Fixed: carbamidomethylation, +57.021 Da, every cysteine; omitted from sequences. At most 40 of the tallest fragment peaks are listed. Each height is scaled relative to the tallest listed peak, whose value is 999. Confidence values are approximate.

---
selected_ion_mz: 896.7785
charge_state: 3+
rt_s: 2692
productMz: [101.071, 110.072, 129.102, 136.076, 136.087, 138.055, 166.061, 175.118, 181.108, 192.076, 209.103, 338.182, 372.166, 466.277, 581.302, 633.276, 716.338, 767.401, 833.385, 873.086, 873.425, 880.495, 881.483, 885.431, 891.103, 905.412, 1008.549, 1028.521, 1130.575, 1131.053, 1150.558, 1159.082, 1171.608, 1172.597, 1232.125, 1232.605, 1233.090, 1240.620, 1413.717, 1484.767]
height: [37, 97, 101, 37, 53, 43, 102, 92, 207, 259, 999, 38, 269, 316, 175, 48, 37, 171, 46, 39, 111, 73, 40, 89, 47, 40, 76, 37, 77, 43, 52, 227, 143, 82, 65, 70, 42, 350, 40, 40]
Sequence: AHYGGFTVQNEANKYQISVN[Deamidated]KYR (prob. 99%)
PTMs: deamidation on N20
Chemical formula: C120H178N34O37
Error: +1.7 ppm
Backbone bonds with an ion: 14 of 22
Protein: Fibrinogen beta chain (FGB, P02675)
Protein positions: 354-376
Precursor neutral mass: 2687.314 Da
Residues the ladder does not order: A1-H2, G5-F6, T7-V8, Q9-E11, A12-K14, S18-V19
Explained peaks: 175.118 y1 +R | 338.182 y2 +Y | 466.277 y3 +K | 581.302 y4 +N[Deamidated] | 767.401 y6 +SV | 880.495 y7 +I | 1008.549 y8 +Q | 1171.608 y9 +Y | 1484.767 y12 +ANK | 1028.521 y17²⁺ | 1130.575 y19²⁺ +GF | 1159.082 y20²⁺ +G | 1240.620 y21²⁺ +Y | 209.103 b2 +AH | 372.166 b3 +Y | 633.276 b6 +GGF | 833.385 b8 +TV | 1150.558 y20-NH3²⁺ | 181.108 a2 | 891.103 p-NH3³⁺ | 101.071 imm(Q) | 110.072 imm(H) | 136.076 imm(Y)

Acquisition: The analysed material came from Homo sapiens. Conditions of this sample: material: ejaculated spermatozoa. Cleavage enzyme: trypsin. Fragmentation by HCD.